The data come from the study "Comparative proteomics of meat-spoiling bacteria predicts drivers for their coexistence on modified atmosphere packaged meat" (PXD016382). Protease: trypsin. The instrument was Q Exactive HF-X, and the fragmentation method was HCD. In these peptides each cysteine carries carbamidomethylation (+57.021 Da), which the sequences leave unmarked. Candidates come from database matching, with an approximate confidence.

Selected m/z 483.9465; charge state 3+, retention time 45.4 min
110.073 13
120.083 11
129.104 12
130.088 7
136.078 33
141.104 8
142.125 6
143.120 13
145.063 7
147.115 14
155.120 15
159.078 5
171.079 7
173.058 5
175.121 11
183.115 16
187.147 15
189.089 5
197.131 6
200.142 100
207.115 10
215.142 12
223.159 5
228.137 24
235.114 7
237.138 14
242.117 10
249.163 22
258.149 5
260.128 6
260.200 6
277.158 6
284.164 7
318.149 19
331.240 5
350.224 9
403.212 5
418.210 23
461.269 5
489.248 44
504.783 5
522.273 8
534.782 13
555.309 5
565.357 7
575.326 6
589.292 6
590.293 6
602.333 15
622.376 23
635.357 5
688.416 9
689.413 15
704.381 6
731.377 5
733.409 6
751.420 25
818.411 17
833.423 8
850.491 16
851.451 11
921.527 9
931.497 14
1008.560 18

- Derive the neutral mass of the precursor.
  The expression (m/z − 1.00728) × 3 evaluates to 1448.818 Da.

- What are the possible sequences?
  NILTSAVEGPHALK 99%

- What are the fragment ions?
  147.115,y1
260.200,y2
331.240,y3
565.357,y5
622.376,y6
751.420,y7
850.491,y8
921.527,y9
461.269,y9²⁺
1008.560,y10
504.783,y10²⁺
555.309,y11²⁺
228.137,b2
129.104,y1-H2O
130.088,y1-NH3
733.409,y7-H2O
200.142,a2
242.117,int. TSA-H2O
258.149,int. SAV
260.128,int. TSA
110.073,imm H